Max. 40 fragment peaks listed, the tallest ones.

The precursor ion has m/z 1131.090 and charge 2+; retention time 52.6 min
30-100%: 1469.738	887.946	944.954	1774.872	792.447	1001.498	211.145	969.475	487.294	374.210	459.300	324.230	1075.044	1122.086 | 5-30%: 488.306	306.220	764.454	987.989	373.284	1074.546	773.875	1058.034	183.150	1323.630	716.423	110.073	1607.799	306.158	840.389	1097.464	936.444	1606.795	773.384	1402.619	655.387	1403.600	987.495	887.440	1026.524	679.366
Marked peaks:
* 110.073 = H immonium
* 183.150 = a2
* 211.145 = b2
* 306.158 = int PAH
* 306.220 = b3-H2O
* 324.230 = b3
* 373.284 = y3
* 374.210 = int PLY
* 459.300 = a4
* 487.294 = b4
* 488.306 = y4
* 655.387 = b6
* 716.423 = y6
* 764.454 = a7
* 773.384 = b13++
* 792.447 = b7
* 887.440 = b15++
* 887.946 = y15++
* 936.444 = b16-NH3++
* 944.954 = b16++
* 969.475 = y16++
* 1001.498 = b17++
* 1058.034 = b18++
* 1074.546 = y18++
* 1075.044 = y18++ isotope
* 1122.086 = precursor-H2O++
* 1469.738 = y12
* 1606.795 = y13
* 1607.799 = y13 isotope
* 1774.872 = y15
Shortlist:
1. LPLYPAHPQDFHEVEDLIK (almost certain, 99%)
Cleavages seen: 11 of 18; Measured neutral mass: 2260.165 Da; Order not fixed by the main ion series: P5-A6, P8-E13, V14-E15

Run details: The sample derives from Homo sapiens. Method used for fragmentation: HCD.